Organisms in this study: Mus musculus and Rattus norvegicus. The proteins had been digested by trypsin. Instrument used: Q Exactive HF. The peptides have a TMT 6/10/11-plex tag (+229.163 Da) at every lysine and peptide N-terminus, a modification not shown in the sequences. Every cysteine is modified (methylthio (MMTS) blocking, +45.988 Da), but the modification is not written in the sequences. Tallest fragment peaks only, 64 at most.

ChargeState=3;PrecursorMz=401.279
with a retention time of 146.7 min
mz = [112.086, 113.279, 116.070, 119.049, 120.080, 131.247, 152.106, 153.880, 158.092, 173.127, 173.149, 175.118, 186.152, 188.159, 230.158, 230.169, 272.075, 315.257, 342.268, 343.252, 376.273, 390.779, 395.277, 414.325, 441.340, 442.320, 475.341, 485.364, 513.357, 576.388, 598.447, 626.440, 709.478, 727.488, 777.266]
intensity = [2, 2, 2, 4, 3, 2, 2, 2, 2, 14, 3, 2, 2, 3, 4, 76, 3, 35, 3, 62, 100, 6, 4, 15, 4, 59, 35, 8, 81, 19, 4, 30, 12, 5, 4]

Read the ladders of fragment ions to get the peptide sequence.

The uncharged mass of the precursor at m/z 401.279 (3+) is 1200.815 Da.

y series (read from the C-terminus; start 19.018, water plus a proton):
y1 376.273: +357.255 = K(+229.16)
y2 475.341: +99.068 = V
y3 576.388: +101.047 = T
From: last y ion; to: whole peptide (MH+); difference: 625.43 = residues left unassigned

b ions read from the N-terminal end; the starting point is a proton (1.007):
b1 343.252: +342.245 = L/I with the terminal +229.16
b2 442.320: +99.068 = V
b3 513.357: +71.037 = A
b4 626.440: +113.083 = L/I
b5 727.488: +101.048 = T
End of the b ladder to MH+ - H2O: 456.32 = a gap (could be K(+229.16) + V, in either order)

Spectrum assigned to IVALTVK (calc. 1200.821 Da). These steps cannot tell L from I.

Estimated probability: 0.99
Fragment matches:
mz,ion
376.27,y1
475.34,y2
576.39,y3
343.25,b1
442.32,b2
513.36,b3
626.44,b4
727.49,b5
709.48,b5-H2O
315.26,a1
414.33,a2
485.36,a3
598.45,a4
395.28,p-H2O^3
230.17,tag ion